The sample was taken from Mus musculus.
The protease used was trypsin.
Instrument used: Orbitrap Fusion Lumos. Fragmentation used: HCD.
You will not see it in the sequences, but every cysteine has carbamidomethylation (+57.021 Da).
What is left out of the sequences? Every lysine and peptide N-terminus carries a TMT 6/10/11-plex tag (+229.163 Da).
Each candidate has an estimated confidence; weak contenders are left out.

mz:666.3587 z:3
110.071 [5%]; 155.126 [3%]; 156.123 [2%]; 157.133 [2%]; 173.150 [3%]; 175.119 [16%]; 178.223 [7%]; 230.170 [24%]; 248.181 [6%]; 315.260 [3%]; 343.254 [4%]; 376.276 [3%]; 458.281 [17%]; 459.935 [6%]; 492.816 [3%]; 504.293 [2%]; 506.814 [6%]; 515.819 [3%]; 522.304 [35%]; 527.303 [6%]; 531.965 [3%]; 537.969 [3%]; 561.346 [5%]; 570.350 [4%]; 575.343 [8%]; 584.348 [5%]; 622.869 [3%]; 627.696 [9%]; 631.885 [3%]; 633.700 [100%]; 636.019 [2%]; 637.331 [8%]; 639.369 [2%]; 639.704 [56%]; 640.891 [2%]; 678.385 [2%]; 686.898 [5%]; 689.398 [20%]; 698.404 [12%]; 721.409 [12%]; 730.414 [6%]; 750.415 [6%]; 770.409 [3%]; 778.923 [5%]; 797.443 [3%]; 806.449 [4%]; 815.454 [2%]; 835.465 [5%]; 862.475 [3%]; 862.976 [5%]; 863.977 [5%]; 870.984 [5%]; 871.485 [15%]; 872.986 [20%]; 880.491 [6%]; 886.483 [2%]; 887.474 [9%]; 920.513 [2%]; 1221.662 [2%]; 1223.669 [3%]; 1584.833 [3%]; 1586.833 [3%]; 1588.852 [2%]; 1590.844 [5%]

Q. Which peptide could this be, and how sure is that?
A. LDS[Phospho]QKHIDFSLR [0.99]

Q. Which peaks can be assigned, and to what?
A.
175.119 y1
522.304 y4
637.331 y5
750.415 y6
887.474 y7
622.869 y8++
686.898 y9++
343.254 b1
458.281 b2
504.293 y4-H2O
678.385 y9-NH3++
721.409 y10-H3PO4++
778.923 y11-H3PO4++
527.303 b3-H3PO4
506.814 b5-H3PO4++
575.343 b6-H3PO4++
631.885 b7-H3PO4++
689.398 b8-H3PO4++
806.449 b10-H3PO4++
315.260 a1
633.700 parent-H3PO4+++
110.071 imm H
230.170 tag ion

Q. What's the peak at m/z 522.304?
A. The ion observed at m/z 522.304 is y4. It represents the last 4 residues (FSLR), charge 1+.

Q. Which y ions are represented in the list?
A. y1, y4, y5, y6, y7, y8 and y9.

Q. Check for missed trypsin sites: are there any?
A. The count is 1, after K5.